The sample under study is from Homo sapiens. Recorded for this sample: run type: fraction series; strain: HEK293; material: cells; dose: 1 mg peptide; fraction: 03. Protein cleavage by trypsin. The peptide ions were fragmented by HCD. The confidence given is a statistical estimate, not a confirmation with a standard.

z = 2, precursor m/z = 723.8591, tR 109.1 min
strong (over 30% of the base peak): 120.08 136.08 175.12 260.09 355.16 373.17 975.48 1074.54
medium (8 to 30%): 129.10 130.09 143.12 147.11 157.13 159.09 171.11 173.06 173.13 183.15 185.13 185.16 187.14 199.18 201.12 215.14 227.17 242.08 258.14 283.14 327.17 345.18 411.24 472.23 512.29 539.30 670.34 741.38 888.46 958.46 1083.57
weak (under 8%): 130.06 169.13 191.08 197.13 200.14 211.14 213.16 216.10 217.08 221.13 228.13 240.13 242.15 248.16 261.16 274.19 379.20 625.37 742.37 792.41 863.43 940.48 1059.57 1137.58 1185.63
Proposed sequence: (carb)-ESLVSFAMQHVR
Certainty: 0.99
Precursor error: -3.4 ppm
Cleavages seen: 11 of 11
Protein: DnaJ homolog subfamily C member 10 (DNAJC10, Q8IXB1)
Residues: 223-234
Taxon: Homo sapiens
Order taken from the database: none
Peak assignments: [(975.48, "y8"), (120.08, "imm. F"), (260.09, "b2"), (1074.54, "y9"), (355.16, "b3-H2O"), (175.12, "y1"), (373.17, "b3"), (741.38, "y6"), (888.46, "y7"), (242.08, "b2-H2O"), (173.13, "int SL-CO"), (173.06, "b1"), (201.12, "int SL"), (670.34, "y5"), (185.16, "int LV-CO"), (345.18, "a3"), (411.24, "y3"), (539.30, "y4"), (472.23, "b4"), (213.16, "int LV"), (274.19, "y2")]